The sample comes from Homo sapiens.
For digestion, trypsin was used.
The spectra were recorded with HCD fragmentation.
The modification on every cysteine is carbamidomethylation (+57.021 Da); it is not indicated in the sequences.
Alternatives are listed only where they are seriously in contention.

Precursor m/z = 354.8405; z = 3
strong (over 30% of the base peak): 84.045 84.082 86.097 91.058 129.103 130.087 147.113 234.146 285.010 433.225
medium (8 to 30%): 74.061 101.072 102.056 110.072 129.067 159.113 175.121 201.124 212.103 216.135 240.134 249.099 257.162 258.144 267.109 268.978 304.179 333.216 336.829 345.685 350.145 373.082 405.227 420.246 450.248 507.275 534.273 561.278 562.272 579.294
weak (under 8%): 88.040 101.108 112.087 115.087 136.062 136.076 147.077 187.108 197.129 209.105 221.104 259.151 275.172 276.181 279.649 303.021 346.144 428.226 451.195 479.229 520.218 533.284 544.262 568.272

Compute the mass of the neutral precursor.
In daltons, 1061.500, from (m/z − 1.00728) × 3.

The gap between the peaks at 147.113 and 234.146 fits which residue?
gap=87.033; residue=serine (S); residue mass=87.032

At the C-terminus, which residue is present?
Lysine, K.

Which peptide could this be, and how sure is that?
EHTTSSSVSK, 99%

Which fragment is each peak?
129.10 -> y1-H2O | 84.08 -> Imm-K-NH3 | 147.11 -> y1 | 234.15 -> y2 | 130.09 -> y1-NH3 | 84.05 -> Imm-E-H2O | 102.06 -> a1 | 420.25 -> y4 | 267.11 -> b2 | 333.22 -> y3 | 249.10 -> b2-H2O | 350.15 -> b3-H2O | 74.06 -> y1²⁺ | 216.14 -> y2-H2O | 110.07 -> Imm-H | 507.28 -> y5 | 451.20 -> b4-H2O | 101.11 -> Imm-K

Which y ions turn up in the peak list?
y1, y2, y3, y4 and y5.

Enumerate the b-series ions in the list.
b2.